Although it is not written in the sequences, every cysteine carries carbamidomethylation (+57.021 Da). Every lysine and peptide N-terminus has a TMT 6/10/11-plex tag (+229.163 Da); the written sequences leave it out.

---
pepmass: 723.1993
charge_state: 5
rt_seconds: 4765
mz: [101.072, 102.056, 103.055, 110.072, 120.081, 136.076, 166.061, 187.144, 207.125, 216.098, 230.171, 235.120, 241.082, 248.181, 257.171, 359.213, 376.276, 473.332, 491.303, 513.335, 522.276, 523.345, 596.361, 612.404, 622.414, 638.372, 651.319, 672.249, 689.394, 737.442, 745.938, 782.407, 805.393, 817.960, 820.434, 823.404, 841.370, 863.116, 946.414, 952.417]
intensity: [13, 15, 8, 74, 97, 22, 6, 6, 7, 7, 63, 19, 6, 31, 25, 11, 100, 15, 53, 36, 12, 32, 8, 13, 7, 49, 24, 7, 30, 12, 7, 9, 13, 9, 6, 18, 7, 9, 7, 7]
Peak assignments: [(101.072, "imm(Q)"), (102.056, "imm(E)"), (110.072, "imm(H)"), (120.081, "imm(F)"), (216.098, "int(SQ)"), (230.171, "whole tag"), (257.171, "y2²⁺"), (376.276, "y1"), (513.335, "y2"), (596.361, "b6²⁺"), (612.404, "y3"), (689.394, "b8²⁺"), (745.938, "b9²⁺"), (782.407, "b17³⁺"), (817.960, "b11²⁺"), (863.116, "b19³⁺")]
Ranked matches:
* KVFTQEADLSGITDDHELEVSQVVHK | strong, 90%
Molecular formula: C151[13C]12H262N37[15N]3O51 | Calculated mass: 3610.9451 Da | Error: +4.1 ppm | Bonds covered: 9 of 25 | From protein: Serpin A3-8 (SERPINA3-8, A6QPQ2) | Position in protein: 332-357 | Residues the ladder does not order: K1-E6, A7-D8, S10-G11, I12-E17, L18-E19, V20-V23

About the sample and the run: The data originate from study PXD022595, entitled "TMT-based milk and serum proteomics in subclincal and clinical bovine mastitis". Species sampled: Bos taurus. The sample: material: serum. Proteins were cut into peptides with trypsin. Run on Q Exactive.